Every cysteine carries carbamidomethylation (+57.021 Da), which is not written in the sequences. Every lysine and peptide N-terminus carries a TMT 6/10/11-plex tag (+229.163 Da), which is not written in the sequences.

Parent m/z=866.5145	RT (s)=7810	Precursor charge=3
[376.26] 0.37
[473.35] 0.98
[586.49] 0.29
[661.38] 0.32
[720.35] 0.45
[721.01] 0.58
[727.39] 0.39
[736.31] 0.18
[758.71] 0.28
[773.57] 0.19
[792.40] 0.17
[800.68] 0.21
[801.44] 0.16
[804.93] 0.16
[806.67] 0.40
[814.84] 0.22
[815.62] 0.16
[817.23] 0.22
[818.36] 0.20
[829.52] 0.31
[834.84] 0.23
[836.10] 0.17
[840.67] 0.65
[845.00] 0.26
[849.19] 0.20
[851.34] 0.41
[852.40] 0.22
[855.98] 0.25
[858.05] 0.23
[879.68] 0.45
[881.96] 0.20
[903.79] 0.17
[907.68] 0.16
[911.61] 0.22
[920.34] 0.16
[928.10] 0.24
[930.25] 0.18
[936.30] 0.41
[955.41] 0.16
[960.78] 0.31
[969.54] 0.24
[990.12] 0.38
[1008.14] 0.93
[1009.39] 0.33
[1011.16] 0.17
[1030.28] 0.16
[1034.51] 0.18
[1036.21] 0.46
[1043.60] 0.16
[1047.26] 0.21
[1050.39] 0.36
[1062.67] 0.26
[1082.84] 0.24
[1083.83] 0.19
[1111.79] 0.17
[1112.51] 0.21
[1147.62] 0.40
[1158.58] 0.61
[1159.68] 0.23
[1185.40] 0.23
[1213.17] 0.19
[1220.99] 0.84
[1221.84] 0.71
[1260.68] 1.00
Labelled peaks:
- y1 +K, 376.26
- y4 +FFG, 727.39
- y5 +I, 840.67
- y6 +E, 969.54
- y8^2 +KL, 720.35
- y10^2 +LD, 834.84
- b5, 817.23
- b7 +LL, 1043.60
- b8 +D, 1158.58
- b9^2 +K, 758.71
- b10^2 +L, 814.84
- b11^2 +E, 879.68
- b12^2 +I, 936.30
- b13^2 +F, 1009.39
- b15^2 +FG, 1111.79
- y7 or b14^2, 1082.84
- b8+i, 1159.68
Best match: LSEEELLDKLEIFFGK (confidence 0.99)
PTMs: only the fixed ones
Chemical formula: C113[13C]12H200N21[15N]3O34
Precursor error: +9.4 ppm
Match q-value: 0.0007
From protein: Interferon-induced 35 kDa protein (IFI35, P80217)
Organism: Homo sapiens
Neutral mass: 2596.522 Da
Order taken from the database: L1-E5, F14-G15

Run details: Species: Homo sapiens. Recorded for this sample: material: formalin-fixed paraffin-embedded tumour tissue; clinical group: soft tissue sarcoma; mixed: 10 sarcoma patient samples plus pooled reference; fraction: high-pH fraction 04. enzyme=trypsin. Instrument: Orbitrap Fusion Lumos, CID. The fragment scans are low resolution (about ±0.5 m/z).